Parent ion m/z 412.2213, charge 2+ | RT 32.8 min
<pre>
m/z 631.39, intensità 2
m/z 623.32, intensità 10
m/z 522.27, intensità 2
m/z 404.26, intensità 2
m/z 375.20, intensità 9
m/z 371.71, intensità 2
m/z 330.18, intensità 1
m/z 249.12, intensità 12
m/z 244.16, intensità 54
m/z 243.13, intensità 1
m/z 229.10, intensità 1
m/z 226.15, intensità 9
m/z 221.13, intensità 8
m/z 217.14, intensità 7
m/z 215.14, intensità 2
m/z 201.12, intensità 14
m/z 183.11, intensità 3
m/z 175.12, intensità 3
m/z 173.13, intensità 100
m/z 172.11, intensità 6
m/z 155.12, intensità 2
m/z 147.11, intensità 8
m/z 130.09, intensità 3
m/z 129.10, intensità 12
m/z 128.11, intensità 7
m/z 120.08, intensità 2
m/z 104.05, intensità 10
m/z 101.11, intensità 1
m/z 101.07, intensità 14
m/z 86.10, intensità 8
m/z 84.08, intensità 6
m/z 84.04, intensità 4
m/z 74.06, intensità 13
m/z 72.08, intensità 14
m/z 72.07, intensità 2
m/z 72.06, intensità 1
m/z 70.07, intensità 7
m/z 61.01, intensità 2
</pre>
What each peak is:
  147.11 y1 +K
  244.16 y2 +P
  375.20 y3 +M
  522.27 y4 +F
  623.32 y5 +T
  201.12 b2 +TV
  129.10 y1-18
  130.09 y1-17
  226.15 y2-18
  183.11 b2-18
  74.06 a1
  173.13 a2
  221.13 internal TF-28
  229.10 internal MP
  249.12 internal TF
  70.07 imm(P)
  72.08 imm(V)
  84.08 imm(K-17)
  101.11 imm(K)
  104.05 imm(M)
  120.08 imm(F)
Assignment: TVTFMPK
How sure: 0.99
Next best: none in contention
Modified residues: none
Mass error: -3.5 ppm
Share of listed intensity explained: 82%
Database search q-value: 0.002
Neutral mass: 822.428 Da
Cleavage: one end was not made by the enzyme
Order taken from the database: T1-V2

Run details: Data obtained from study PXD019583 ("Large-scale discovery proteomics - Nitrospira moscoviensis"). The biological material was derived from Nitrospira moscoviensis. The sample: run type: fraction series; strain: M-1; genome: NZ_CP011801.1; material: cells; medium: NOB mineral salts medium with nitrite; setting: membrane bioreactor, steady state; extract: soluble protein fraction, high pH reversed-phase fractionated; fraction: high pH fraction 5. Protease for the digest: trypsin. The spectra were recorded on Q Exactive.